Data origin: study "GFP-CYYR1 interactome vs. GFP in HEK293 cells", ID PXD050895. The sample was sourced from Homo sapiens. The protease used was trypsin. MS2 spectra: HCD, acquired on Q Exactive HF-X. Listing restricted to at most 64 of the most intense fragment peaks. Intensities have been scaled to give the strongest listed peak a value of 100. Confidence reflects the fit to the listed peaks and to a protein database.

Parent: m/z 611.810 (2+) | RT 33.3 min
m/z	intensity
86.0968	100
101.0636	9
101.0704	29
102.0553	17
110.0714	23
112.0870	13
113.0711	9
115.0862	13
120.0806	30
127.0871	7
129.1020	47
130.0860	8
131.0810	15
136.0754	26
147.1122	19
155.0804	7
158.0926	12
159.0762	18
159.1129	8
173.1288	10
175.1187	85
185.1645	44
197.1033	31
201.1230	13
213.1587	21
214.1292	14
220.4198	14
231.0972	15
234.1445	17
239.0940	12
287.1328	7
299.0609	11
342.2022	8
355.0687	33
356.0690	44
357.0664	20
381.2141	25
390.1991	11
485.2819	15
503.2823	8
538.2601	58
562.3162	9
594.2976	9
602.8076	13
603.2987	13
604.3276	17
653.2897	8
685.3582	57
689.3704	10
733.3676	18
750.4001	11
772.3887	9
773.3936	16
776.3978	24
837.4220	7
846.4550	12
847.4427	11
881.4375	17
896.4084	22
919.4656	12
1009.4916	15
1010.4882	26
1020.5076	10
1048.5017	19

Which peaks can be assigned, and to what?
y1 +R	175.1187
y4 +SFE	538.2601
y5 +D	653.2897
y8 +GSV	896.4084
y9 +L	1009.4916
b2 +GR	214.1292
b7	685.3582
b8 +S	772.3887
b9 +F	919.4656
b10 +E	1048.5017
y1-NH3	158.0926
y2-NH3	287.1328
b2-NH3	197.1033
a10	1020.5076
precursor-H2O(2+)	602.8076
precursor-NH3(2+)	603.2987
imm(L/I)	86.0968
imm(E)	102.0553
imm(R-NH3)	112.0870
imm(F)	120.0806

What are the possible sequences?
GRLGSVDSFER
Est. probability: 99%

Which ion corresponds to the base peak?
What appears at m/z 86.0968 is imm(L/I), namely the immonium ion of leucine or isoleucine.

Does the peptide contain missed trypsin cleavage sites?
Total missed: 1 (after R2).

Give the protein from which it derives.
TBC1 domain family member 4 (TBC1D4, O60343), residues 584 to 594.

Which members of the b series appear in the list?
b2, b7, b8, b9 and b10.